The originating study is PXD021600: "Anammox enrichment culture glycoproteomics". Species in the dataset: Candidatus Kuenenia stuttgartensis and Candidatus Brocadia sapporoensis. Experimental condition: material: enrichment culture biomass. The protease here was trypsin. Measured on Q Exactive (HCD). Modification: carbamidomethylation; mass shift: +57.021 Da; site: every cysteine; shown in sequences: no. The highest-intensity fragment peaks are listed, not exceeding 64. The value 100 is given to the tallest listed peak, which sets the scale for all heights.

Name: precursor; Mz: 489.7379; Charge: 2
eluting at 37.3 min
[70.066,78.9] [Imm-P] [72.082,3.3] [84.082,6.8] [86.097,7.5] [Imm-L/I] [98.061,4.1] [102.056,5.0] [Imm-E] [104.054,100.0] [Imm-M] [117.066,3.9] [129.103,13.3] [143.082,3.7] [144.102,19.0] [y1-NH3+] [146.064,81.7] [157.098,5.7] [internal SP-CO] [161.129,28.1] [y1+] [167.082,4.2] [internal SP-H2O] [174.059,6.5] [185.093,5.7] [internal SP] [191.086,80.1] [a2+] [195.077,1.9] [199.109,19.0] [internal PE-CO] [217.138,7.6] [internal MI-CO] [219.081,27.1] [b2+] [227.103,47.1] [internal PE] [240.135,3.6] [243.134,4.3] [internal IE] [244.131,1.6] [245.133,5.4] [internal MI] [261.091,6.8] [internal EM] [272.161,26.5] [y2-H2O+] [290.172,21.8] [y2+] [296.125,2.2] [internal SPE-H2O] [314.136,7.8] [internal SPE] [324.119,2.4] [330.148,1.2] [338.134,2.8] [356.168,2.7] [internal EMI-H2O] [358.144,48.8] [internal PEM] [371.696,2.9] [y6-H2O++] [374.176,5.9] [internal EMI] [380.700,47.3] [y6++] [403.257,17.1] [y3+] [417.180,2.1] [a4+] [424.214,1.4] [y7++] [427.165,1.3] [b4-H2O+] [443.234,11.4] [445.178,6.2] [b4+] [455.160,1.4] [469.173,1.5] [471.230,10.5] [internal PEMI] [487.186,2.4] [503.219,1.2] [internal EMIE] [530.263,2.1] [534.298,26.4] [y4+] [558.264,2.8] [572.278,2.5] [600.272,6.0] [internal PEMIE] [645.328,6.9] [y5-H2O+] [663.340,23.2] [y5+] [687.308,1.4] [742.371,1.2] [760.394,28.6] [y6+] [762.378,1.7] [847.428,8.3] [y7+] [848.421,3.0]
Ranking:
1. MSPEMIEK[Methyl]	tentative
2. MSPEMIE[Methyl]K	speculative
Observed mass: 977.461 Da